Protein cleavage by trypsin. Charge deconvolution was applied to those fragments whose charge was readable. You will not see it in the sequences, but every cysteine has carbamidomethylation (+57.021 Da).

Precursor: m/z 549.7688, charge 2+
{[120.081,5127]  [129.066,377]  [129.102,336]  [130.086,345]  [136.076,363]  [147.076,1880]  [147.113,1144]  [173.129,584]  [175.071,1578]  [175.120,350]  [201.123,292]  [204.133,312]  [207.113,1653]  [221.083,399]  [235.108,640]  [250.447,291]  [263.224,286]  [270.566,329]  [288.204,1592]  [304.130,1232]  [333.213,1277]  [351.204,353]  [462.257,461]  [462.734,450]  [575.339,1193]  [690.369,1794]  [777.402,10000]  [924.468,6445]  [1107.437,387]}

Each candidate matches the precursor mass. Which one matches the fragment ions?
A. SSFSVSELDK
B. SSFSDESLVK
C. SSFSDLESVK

It's C: SSFSDLESVK.

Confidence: 99%
Interpreted peaks: 120.081 [F immonium], 129.102 [y1-H2O], 130.086 [y1-NH3], 147.076 [a2], 147.113 [y1], 175.071 [b2], 207.113 [SF-CO internal], 235.108 [SF internal], 304.130 [b3-H2O], 333.213 [y3], 462.257 [y4], 462.734 [y8 2+], 575.339 [y5], 690.369 [y6], 777.402 [y7], 924.468 [y8]